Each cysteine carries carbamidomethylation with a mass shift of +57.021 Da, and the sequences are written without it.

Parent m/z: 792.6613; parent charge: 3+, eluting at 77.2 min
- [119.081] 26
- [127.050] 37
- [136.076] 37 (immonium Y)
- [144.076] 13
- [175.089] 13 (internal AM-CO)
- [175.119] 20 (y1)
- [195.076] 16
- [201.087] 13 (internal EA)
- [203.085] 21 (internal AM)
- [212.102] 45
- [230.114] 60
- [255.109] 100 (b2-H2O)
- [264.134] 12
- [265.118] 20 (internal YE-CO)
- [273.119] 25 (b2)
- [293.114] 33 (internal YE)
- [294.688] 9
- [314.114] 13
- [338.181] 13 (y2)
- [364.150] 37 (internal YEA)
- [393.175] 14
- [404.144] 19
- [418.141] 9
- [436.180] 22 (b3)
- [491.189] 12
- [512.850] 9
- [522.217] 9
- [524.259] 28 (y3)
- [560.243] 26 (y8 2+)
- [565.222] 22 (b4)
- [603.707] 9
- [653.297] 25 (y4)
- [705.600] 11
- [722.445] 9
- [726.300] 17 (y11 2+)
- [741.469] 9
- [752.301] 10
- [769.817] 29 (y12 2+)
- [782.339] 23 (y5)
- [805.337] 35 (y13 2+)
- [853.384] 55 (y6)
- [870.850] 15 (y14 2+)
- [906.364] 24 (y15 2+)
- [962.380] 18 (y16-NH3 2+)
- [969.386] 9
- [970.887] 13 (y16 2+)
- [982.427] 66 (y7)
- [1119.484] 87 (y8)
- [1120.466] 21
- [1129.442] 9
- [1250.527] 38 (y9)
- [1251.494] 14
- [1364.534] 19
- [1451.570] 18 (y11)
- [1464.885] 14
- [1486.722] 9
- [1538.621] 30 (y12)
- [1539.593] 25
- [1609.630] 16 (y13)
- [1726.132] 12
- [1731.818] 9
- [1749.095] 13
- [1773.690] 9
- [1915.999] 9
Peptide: [Carbamyl]-TQYEAMASSNMHEAEEWYR [0.99]
PTMs: carbamylation on the N-terminus | Elemental formula: C100H142N28O36S2 | Calculated monoisotopic mass: 2374.9583 Da | Error: +1.6 ppm | Matched intensity: 64% | Measured neutral mass: 2374.962 Da | Residues whose order the peaks leave open: T1-Q2, S9-N10

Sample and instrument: The sample was prepared from Homo sapiens. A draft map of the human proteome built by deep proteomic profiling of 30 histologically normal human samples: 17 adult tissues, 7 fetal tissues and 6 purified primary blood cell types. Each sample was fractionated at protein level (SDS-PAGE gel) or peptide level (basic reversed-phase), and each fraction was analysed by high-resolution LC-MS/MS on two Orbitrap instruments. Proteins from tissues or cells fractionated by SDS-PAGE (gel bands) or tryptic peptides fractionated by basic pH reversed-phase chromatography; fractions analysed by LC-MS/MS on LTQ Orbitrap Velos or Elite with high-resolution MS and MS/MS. The sample: clinical group: histologically normal; time: adult; material: spinal cord; extract: basic reversed-phase peptide fractionation; method: basic reversed-phase fractionation, LTQ Orbitrap Elite; fraction: 03. Cleaved with trypsin. Peptides were fragmented with HCD.